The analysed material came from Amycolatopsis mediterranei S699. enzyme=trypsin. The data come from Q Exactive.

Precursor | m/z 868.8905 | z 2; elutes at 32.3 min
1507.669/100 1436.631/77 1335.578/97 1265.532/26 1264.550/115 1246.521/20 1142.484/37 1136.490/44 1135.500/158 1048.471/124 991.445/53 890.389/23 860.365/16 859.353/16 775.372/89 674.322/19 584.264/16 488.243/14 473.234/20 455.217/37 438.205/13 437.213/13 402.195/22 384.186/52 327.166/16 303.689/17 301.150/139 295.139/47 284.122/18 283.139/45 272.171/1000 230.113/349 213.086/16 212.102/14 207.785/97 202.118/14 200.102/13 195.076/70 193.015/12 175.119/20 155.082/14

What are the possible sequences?
TQATAESGTDTWTDPR, 0.99

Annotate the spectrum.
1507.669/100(y14+) 1436.631/77(y13+) 1335.578/97(y12+) 1265.532/26(?) 1264.550/115(y11+) 1246.521/20(y11-H2O+) 1142.484/37(?) 1136.490/44(?) 1135.500/158(y10+) 1048.471/124(y9+) 991.445/53(y8+) 890.389/23(y7+) 860.365/16(precursor-NH3++) 859.353/16(?) 775.372/89(y6+) 674.322/19(y5+) 584.264/16(b6-H2O+) 488.243/14(y4+) 473.234/20(b5+) 455.217/37(b5-H2O+) 438.205/13(?) 437.213/13(?) 402.195/22(b4+) 384.186/52(b4-H2O+) 327.166/16(?) 303.689/17(?) 301.150/139(b3+) 295.139/47(?) 284.122/18(b3-NH3+) 283.139/45(b3-H2O+) 272.171/1000(y2+) 230.113/349(b2+) 213.086/16(b2-NH3+) 212.102/14(b2-H2O+) 207.785/97(?) 202.118/14(a2+) 200.102/13(int. QA) 195.076/70(?) 193.015/12(?) 175.119/20(y1+) 155.082/14(?)

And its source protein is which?
Acetyl-CoA acetyltransferase (RAM_41655, A0A9R0UDH0), residues 146 to 161.